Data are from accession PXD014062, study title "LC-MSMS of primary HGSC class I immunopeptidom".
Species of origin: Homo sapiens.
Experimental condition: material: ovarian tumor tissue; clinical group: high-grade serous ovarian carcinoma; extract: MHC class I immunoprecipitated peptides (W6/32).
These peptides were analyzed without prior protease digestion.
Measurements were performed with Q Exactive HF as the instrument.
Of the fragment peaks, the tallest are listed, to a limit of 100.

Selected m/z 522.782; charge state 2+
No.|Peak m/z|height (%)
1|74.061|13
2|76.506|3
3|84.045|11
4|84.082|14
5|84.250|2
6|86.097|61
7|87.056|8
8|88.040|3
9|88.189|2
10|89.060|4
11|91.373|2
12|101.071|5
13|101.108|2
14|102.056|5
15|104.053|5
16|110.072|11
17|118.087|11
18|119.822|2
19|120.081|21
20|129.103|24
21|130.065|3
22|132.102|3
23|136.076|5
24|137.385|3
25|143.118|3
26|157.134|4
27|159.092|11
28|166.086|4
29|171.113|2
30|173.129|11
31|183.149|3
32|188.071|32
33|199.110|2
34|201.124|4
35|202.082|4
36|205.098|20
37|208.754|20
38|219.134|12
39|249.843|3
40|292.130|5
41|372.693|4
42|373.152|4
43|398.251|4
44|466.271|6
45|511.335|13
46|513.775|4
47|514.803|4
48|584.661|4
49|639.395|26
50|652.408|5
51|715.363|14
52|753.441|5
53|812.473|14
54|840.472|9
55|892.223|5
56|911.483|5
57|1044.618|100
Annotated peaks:
m/z 205.098: y1
m/z 292.130: y2
m/z 398.251: b4
m/z 511.335: b5
m/z 639.395: b6
m/z 753.441: b7
m/z 840.472: b8
m/z 812.473: a8
m/z 513.775: precursor-18^2+
m/z 84.045: Q-17 immonium
m/z 86.097: L/I immonium
m/z 87.056: N immonium
m/z 101.071: Q immonium
m/z 159.092: W immonium
Likeliest peptide: GRAILQNSW (firm)
Molecular formula: C46H73N15O13
Matched intensity: 33%
Cleavages seen: 5 of 8
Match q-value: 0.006
Protein's organism: Homo sapiens
Neutral mass: 1043.549 Da